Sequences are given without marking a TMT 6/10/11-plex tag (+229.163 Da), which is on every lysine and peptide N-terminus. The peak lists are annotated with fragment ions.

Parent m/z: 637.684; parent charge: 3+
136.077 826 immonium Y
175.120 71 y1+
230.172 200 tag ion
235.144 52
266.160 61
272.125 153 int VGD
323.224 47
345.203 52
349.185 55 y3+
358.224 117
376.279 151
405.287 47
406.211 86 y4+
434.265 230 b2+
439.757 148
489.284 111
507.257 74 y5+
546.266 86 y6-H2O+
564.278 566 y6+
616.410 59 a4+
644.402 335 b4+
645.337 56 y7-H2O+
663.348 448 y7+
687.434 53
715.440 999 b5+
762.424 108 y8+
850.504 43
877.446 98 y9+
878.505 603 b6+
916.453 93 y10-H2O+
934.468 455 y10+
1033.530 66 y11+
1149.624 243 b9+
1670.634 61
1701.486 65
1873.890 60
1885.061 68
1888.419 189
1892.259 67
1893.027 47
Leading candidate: GFPLAYVGDVVGTGSSR
How sure: 99%
Alternatives: none found
Modified residues: only the fixed ones | Theoretical neutral mass: 1910.0101 Da | Share of listed intensity explained: 80% | Bond coverage: 13 of 16 | Neutral mass: 1910.030 Da | Order not fixed by the main ion series: G1-F2, P3-L4

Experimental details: Protease for the digest: trypsin. Tandem mass spectra were obtained by HCD.